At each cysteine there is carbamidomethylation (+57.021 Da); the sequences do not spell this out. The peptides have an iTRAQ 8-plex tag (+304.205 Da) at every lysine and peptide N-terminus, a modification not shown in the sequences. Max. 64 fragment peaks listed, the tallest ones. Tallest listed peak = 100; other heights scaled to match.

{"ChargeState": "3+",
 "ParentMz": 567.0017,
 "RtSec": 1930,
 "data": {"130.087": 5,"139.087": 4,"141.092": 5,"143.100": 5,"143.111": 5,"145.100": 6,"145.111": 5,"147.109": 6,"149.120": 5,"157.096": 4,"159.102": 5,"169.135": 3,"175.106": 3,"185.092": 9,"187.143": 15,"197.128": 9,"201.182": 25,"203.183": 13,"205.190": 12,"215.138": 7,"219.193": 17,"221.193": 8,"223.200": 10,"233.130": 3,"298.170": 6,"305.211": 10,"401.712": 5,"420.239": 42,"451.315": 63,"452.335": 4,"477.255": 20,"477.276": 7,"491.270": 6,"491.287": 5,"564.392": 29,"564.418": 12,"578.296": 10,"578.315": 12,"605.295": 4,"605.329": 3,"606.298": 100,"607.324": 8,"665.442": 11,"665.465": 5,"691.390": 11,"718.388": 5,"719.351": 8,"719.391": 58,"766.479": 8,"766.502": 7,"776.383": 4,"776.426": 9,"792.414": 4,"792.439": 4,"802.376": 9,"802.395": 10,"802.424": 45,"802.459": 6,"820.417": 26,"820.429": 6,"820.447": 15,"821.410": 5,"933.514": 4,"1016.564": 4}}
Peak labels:
451.315 y1
564.392 y2
665.442 y3
766.502 y4
420.239 b1
477.255 b2
606.298 b3
719.391 b4
820.429 b5
933.514 b6
802.424 b5-H2O
1016.564 b7-H2O
578.315 a3
691.390 a4
792.439 a5
187.143 internal-LT-CO
197.128 internal-LT-H2O
215.138 internal-LT
305.211 intact tag
Peptide: DGELTLTTLK
Confidence: 0.99
Close rivals: none found
Mods: only the fixed ones
Chemical formula: C61[13C]14H131N17[15N]2O24
Calculated monoisotopic mass: 1698.0025 Da
Mass error: -11.3 ppm
Share of listed intensity explained: 57%
Bonds covered: 9 of 9
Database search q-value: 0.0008
From protein: A-kinase anchor protein 2 C-terminal domain-containing protein (PALM2AKAP2, A0ABI7WIE6)
Organism: Felis catus
Precursor neutral mass: 1697.983 Da
Residues whose order the peaks leave open: none

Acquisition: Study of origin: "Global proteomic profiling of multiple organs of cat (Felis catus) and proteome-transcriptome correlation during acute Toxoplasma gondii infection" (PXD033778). Species: Felis catus. Recorded for this sample: time: 7 days post-infection. The digestion used trypsin. The instrument was TripleTOF 5600.